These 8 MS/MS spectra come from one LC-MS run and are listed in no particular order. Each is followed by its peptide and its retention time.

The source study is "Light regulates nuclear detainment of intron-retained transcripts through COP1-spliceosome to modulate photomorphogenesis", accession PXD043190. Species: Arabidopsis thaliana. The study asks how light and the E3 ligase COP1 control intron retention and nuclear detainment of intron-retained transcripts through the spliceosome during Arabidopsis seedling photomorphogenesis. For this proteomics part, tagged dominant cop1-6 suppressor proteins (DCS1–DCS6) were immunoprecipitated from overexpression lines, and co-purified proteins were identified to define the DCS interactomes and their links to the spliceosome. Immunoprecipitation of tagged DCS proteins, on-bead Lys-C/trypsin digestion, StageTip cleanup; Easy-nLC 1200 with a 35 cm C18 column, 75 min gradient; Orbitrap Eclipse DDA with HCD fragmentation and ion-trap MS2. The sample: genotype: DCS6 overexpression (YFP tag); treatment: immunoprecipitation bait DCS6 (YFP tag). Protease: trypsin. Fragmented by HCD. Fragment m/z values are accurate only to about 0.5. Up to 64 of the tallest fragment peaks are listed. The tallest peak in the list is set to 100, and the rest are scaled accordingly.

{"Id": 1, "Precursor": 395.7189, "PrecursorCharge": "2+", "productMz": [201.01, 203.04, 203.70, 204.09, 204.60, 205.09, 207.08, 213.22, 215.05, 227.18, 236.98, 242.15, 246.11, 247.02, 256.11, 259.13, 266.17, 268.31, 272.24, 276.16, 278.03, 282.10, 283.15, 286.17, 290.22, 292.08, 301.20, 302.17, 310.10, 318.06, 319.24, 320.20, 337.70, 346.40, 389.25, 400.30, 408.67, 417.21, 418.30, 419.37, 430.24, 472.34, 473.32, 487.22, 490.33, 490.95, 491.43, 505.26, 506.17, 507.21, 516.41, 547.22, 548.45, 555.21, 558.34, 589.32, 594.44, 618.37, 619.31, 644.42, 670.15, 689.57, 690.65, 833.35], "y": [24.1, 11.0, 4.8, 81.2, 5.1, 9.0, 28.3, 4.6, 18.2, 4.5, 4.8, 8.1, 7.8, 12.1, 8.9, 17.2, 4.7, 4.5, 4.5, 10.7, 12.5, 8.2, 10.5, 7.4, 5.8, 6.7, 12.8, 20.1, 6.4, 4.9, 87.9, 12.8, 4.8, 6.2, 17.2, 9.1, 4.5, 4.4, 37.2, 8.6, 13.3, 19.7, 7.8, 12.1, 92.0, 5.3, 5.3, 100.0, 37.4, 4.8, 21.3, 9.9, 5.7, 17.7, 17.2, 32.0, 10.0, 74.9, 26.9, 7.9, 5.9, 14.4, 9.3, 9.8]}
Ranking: {"TAISVDGK": "confident, 99%"}
Ions assigned: 204.09 (y2), 268.31 (b3-H2O), 286.17 (b3), 302.17 (y3-NH3), 319.24 (y3), 400.30 (y4-H2O), 418.30 (y4), 419.37 (y4 13C), 472.34 (b5), 473.32 (b5 13C), 505.26 (y5), 506.17 (y5 13C), 618.37 (y6), 619.31 (y6 13C), 644.42 (b7), 689.57 (y7)
Elution time: 27.0 minutes

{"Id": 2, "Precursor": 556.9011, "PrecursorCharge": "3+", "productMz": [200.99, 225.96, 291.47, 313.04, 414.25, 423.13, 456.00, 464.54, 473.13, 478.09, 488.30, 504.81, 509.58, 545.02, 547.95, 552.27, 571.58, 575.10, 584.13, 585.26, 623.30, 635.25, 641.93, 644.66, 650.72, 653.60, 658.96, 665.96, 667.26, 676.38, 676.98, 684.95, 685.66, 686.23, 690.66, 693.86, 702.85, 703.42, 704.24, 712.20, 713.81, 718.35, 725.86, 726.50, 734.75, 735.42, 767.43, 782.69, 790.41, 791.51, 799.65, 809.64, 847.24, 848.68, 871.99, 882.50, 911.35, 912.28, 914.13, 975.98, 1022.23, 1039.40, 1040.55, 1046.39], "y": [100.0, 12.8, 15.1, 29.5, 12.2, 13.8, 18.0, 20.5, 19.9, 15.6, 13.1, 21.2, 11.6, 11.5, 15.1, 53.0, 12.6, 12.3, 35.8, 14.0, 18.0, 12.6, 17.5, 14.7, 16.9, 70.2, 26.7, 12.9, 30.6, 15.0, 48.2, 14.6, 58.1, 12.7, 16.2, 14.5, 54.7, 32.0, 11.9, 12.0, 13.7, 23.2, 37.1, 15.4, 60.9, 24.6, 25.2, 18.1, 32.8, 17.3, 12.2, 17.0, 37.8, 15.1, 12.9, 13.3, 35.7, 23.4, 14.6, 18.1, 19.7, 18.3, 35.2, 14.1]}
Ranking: {"AEVSDKQEDDEM[Oxidation]EK": "confident, 99%"}
Ions assigned: 200.99 (b2), 423.13 (y3), 552.27 (y4), 584.13 (y9(2+)), 641.93 (y10(2+)), 667.26 (y5), 685.66 (y11(2+)), 734.75 (y12(2+)), 799.65 (y13(2+)), 911.35 (y7), 912.28 (y7 13C), 1039.40 (y8)
Elution time: 18.4 minutes

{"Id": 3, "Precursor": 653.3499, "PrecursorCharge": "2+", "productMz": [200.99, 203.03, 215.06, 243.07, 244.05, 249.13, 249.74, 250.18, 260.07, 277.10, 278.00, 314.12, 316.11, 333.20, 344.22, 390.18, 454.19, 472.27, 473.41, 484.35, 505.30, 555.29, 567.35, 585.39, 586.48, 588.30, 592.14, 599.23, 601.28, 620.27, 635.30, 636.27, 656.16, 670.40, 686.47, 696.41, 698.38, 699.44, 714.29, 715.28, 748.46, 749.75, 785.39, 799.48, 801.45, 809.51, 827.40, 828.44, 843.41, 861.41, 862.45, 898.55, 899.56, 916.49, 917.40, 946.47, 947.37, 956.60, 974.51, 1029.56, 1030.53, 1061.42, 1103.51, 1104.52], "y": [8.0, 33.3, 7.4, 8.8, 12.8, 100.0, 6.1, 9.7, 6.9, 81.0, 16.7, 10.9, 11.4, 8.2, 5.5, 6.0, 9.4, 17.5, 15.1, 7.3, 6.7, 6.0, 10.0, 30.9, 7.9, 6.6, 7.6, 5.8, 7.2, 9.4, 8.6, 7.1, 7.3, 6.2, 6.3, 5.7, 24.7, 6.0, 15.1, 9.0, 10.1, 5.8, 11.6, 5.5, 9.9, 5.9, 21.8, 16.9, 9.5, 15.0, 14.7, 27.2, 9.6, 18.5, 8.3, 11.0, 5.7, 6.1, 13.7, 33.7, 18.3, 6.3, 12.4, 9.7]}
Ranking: {"FELDDKILEAL": "confident, 99%"}
Ions assigned: 203.03 (y2), 249.13 (a2), 260.07 (b2-NH3), 277.10 (b2), 314.12 (y3-H2O), 390.18 (b3), 505.30 (b4), 620.27 (b5), 686.47 (y6), 748.46 (b6), 801.45 (y7), 843.41 (b7-H2O), 861.41 (b7), 916.49 (y8), 917.40 (y8 13C), 946.47 (a8), 956.60 (b8-H2O), 974.51 (b8), 1029.56 (y9), 1030.53 (y9 13C), 1103.51 (b9), 1104.52 (b9 13C)
Elution time: 78.2 minutes

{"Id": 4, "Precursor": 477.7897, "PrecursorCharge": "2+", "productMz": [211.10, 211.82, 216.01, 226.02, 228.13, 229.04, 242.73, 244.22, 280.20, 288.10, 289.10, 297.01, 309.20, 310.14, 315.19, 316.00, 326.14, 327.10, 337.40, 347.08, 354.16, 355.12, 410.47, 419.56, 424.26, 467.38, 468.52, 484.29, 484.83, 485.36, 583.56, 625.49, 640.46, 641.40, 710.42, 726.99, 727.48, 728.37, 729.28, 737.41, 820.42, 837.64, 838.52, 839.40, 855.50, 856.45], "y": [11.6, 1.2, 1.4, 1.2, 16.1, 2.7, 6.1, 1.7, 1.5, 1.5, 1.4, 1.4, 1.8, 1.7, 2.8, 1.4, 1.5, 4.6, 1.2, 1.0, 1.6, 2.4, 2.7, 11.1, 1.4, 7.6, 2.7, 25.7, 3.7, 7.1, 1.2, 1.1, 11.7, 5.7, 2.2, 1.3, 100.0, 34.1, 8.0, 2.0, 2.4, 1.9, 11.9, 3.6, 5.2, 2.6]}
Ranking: {"VQSGVPVIR": "confident, 99%"}
Ions assigned: 211.10 (b2-NH3), 228.13 (b2), 242.73 (y4(2+)), 315.19 (b3), 355.12 (b4-NH3), 419.56 (y8-H2O(2+)), 467.38 (y4-NH3), 468.52 (y4-NH3 13C), 484.29 (y4), 640.46 (y6), 641.40 (y6 13C), 710.42 (y7-NH3), 727.48 (y7), 728.37 (y7 13C), 838.52 (y8-NH3), 839.40 (y8-NH3 13C), 855.50 (y8), 856.45 (y8 13C)
Elution time: 37.4 minutes

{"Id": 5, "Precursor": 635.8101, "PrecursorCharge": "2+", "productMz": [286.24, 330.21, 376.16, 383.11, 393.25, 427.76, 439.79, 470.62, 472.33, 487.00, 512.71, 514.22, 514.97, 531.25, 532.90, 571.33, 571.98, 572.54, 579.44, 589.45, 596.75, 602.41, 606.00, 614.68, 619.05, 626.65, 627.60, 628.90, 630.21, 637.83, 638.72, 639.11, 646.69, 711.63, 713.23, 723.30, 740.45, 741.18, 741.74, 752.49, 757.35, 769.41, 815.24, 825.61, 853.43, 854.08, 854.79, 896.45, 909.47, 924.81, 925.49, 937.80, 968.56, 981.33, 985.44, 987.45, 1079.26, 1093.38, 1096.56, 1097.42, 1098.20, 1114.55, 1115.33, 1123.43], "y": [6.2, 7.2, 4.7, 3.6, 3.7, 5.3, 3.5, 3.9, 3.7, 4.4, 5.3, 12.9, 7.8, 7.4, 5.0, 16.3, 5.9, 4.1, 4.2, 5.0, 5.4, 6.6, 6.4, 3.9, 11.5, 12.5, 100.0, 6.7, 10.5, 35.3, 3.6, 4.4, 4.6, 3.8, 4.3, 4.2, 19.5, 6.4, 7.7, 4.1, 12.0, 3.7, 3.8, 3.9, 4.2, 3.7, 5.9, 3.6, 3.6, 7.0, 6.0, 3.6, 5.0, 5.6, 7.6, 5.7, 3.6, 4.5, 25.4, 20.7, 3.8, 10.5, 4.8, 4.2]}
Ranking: {"RENNPELAGDR": "confident, 99%"}
Ions assigned: 286.24 (b2), 330.21 (y3-NH3), 383.11 (b3-NH3), 514.22 (b4), 531.25 (y5), 626.65 (precursor-H2O(2+)), 723.30 (b6-NH3), 740.45 (b6), 757.35 (y7), 968.56 (y9-NH3), 985.44 (y9), 1096.56 (b10), 1097.42 (b10 13C), 1114.55 (y10)
Elution time: 21.4 minutes

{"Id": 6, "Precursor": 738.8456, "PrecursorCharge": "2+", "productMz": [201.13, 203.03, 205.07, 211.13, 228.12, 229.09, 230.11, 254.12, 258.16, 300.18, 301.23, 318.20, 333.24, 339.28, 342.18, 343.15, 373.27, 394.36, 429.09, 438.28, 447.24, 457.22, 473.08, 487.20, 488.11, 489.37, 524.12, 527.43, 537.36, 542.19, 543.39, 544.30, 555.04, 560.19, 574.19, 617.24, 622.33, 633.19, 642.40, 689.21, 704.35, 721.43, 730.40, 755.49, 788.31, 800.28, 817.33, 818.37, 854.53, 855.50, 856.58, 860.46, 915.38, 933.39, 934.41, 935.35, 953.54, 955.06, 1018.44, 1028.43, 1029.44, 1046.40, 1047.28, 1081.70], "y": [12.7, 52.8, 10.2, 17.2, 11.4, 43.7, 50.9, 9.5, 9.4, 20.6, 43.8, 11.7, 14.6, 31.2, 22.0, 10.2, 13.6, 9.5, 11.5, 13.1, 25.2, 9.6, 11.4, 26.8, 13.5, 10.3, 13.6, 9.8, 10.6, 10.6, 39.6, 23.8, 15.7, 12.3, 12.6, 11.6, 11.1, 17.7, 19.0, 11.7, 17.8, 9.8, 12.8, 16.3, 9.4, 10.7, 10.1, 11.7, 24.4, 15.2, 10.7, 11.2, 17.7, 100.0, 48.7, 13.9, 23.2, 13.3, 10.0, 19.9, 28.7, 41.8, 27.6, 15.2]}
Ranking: {"TQAWSDEDLLDAL": "confident, 99%"}
Ions assigned: 203.03 (y2), 230.11 (b2), 301.23 (b3), 318.20 (y3), 487.20 (b4), 544.30 (y5), 574.19 (b5), 689.21 (b6), 788.31 (y7), 800.28 (b7-H2O), 818.37 (b7), 915.38 (b8-H2O), 933.39 (b8), 934.41 (b8 13C), 1018.44 (a9), 1028.43 (b9-H2O), 1029.44 (b9-NH3), 1046.40 (b9), 1047.28 (b9 13C)
Elution time: 82.1 minutes

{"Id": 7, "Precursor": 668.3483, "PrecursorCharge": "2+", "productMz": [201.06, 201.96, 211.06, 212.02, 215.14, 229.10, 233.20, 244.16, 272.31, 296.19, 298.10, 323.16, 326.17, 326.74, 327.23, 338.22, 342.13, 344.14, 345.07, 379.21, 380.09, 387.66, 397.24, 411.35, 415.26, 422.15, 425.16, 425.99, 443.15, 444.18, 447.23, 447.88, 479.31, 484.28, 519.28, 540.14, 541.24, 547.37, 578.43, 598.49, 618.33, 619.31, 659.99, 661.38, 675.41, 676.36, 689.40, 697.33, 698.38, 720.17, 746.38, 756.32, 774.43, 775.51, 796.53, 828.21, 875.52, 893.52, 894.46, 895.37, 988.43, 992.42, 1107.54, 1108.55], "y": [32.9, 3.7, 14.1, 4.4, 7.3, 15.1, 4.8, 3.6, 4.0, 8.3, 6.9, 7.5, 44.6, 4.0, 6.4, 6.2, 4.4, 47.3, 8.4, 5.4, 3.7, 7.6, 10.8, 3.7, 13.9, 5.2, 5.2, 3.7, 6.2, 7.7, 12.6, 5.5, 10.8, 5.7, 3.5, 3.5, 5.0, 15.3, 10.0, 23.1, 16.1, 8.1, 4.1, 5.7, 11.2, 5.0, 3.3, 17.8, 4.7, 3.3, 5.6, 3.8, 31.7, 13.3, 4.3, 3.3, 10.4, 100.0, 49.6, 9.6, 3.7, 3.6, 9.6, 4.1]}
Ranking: {"EVDVPVVGGHAGVT": "confident, 99%"}
Ions assigned: 201.06 (a2), 211.06 (b2-H2O), 229.10 (b2), 326.17 (b3-H2O), 344.14 (b3), 415.26 (a4), 425.16 (b4-H2O), 443.15 (b4), 447.23 (y10(2+)), 484.28 (y5), 540.14 (b5), 541.24 (y6), 697.33 (y8), 698.38 (y8 13C), 796.53 (y9), 875.52 (y10-H2O), 893.52 (y10), 894.46 (y10 13C), 1107.54 (y12), 1108.55 (y12 13C)
Elution time: 50.4 minutes

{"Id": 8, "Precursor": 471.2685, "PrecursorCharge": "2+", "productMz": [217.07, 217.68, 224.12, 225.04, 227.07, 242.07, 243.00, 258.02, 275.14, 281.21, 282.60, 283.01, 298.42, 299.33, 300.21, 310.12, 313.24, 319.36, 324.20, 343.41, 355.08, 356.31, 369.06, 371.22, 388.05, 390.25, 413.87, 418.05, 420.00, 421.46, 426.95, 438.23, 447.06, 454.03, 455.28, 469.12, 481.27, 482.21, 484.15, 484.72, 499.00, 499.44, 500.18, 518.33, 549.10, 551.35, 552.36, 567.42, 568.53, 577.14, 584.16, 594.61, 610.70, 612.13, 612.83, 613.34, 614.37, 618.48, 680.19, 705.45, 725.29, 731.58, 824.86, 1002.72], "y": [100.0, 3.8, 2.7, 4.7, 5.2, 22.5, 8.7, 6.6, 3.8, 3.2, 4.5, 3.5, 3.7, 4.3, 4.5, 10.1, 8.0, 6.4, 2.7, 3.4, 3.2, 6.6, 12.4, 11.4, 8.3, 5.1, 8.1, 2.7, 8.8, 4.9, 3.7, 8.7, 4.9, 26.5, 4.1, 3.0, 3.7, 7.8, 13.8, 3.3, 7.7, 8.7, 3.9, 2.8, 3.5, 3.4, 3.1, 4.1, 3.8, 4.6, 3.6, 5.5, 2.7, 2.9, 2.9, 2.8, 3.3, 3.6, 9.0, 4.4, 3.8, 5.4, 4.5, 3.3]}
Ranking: {"LQAGEILPT": "probable, 95%"}
Ions assigned: 217.07 (y2), 224.12 (b2-H2O), 225.04 (b2-NH3), 242.07 (b2), 313.24 (b3), 481.27 (b5-H2O), 482.21 (b5-NH3), 499.44 (b5), 725.29 (b7)
Elution time: 56.8 minutes